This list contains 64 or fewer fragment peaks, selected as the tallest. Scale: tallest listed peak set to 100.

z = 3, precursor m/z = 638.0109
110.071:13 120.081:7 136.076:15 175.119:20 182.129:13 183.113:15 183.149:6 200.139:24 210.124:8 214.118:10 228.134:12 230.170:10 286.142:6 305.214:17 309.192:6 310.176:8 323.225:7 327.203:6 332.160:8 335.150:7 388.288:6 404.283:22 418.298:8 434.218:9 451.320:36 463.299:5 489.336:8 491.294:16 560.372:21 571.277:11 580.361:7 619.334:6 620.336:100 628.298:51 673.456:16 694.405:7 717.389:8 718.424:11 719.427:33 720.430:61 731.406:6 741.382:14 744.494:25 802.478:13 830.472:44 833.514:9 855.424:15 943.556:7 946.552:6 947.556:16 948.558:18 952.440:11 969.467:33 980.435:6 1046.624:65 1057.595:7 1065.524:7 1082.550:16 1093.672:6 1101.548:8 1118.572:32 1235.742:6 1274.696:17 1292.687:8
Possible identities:
1. [TMTpro]-WEPLLNNLGHVC[Carbamidomethyl]R | near certain
Precursor error: -0.1 ppm
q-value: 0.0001
Source protein: Cell division cycle protein 16 homolog (Cdc16, Q8R349)
Position in protein: 444-456
Species: Mus musculus
Measured neutral mass: 1911.011 Da
Order taken from the database: none
Assignments:
mz,ion
620.336,b(2)
628.298,y(5)
830.472,b(4)
969.467,y(8)
175.119,y(1)
305.214,intact tag
491.294,b(1)
1082.550,y(9)
855.424,y(7)
741.382,y(6)
802.478,a(4)
110.071,imm. H
952.440,y(8)-17
571.277,y(4)
434.218,y(3)
1292.687,y(11)
717.389,b(3)
943.556,b(5)
335.150,y(2)
1057.595,b(6)
1065.524,y(9)-17
286.142,y(4)(2+)
463.299,a(1)

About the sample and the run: Species sampled: Mus musculus. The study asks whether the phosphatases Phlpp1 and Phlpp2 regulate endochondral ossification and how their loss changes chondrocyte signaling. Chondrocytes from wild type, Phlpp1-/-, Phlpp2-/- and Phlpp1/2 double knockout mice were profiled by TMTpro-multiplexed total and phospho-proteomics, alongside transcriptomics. Recorded for this sample: material: chondrocytes; extract: total protein (unenriched); fraction: 04. Digestion: trypsin. The spectra were recorded on Orbitrap Fusion Lumos.